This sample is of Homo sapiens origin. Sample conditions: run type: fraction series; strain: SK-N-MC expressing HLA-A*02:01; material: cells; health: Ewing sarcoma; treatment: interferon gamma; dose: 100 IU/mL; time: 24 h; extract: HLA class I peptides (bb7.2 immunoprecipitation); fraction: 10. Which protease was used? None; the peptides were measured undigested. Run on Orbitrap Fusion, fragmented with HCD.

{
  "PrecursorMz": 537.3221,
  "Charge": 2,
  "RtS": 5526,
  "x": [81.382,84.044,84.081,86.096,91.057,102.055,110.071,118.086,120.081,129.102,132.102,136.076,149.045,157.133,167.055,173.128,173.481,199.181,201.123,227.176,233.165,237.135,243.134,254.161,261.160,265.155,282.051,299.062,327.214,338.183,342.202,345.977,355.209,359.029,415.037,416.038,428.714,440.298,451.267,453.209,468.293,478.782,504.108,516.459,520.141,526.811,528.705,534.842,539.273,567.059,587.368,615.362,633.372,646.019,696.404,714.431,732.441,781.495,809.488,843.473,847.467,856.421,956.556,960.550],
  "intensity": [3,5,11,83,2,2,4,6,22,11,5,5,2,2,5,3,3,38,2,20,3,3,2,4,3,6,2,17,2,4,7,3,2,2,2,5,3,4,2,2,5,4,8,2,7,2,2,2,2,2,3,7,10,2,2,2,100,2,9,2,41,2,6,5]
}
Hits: {"IIDPRTLFV": "secure, 99%"}
Mods: none | Mass error: +1.5 ppm | Explained intensity: 70% | Bonds covered: 6 of 8 | Order not fixed by the main ion series: P4-T6
Fragment matches:
* 732.441 = y6
* 86.096 = Imm-L/I
* 847.467 = y7
* 199.181 = a2
* 120.081 = Imm-F
* 227.176 = b2
* 809.488 = b7
* 342.202 = b3
* 615.362 = internal PRTLF
* 956.556 = b8
* 118.086 = y1
* 265.155 = y2
* 960.550 = y8
* 468.293 = internal PRTL
* 478.782 = b8 2+
* 254.161 = internal PR
* 233.165 = internal LF-CO
* 261.160 = internal LF
* 355.209 = internal PRT
* 714.431 = y6-H2O
* 781.495 = a7
* 696.404 = b6